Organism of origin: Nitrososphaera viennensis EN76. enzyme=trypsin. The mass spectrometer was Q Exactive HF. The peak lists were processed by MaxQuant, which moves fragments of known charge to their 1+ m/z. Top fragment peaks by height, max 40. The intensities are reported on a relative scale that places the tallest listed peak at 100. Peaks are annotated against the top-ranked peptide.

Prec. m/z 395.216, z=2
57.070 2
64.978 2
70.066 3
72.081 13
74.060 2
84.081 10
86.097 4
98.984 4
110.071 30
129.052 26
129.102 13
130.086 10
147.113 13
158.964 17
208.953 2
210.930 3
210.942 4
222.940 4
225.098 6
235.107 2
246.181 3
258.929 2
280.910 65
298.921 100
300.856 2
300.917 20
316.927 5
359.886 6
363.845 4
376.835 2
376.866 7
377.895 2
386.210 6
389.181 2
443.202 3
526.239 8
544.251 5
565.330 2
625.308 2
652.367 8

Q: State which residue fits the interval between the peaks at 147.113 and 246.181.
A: The match is valine (V): gap 99.068, residue mass 99.068.

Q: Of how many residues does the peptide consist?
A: The peptide is 7 residues long.

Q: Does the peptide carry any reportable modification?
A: Negative.

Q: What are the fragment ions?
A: [(72.081, "imm. V"), (74.060, "imm. T"), (84.081, "imm. K-NH3"), (110.071, "imm. H"), (129.102, "y1-H2O"), (130.086, "y1-NH3"), (147.113, "y1"), (225.098, "b2"), (246.181, "y2"), (386.210, "precursor-H2O++"), (443.202, "b4"), (526.239, "b5-H2O"), (544.251, "b5"), (565.330, "y5"), (625.308, "b6-H2O"), (652.367, "y6")]

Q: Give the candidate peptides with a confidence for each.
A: HSFATVK
Estimated confidence: 0.99

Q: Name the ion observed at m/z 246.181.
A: Peak at m/z 246.181, assigned y2: the last 2 residues (VK), charge 1+.